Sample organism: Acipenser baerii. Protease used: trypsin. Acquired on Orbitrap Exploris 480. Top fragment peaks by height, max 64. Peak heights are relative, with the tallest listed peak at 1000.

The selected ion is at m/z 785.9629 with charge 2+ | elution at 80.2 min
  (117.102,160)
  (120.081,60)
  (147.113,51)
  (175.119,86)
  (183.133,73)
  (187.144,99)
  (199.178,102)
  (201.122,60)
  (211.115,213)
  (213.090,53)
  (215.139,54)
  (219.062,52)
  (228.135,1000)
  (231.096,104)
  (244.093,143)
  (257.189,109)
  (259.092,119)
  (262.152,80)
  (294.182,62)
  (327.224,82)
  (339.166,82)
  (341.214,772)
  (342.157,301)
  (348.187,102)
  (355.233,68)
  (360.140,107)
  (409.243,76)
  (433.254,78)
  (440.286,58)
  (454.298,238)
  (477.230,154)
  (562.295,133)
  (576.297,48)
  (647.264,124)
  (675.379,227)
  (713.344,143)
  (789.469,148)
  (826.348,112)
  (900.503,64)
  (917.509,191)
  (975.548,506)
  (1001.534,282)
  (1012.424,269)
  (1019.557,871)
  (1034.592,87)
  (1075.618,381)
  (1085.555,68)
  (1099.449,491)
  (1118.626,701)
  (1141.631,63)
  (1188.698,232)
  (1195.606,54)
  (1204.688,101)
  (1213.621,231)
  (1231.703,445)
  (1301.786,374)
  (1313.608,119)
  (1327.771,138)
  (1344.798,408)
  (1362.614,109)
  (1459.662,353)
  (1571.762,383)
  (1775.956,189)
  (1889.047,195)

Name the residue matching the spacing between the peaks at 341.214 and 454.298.
The interval measures 113.084 and matches leucine or isoleucine (L/I), residue mass 113.084.

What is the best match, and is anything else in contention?
VQLLVTEIIEK(carb)SR
Confidence: 0.90

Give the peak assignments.
y1 175.119, y2 262.152, y3 433.254, y4 562.295, y5 675.379, y7 917.509, b2 228.135, b3 341.214, b4 454.298, y8-NH3 1001.534, internal QLL 355.233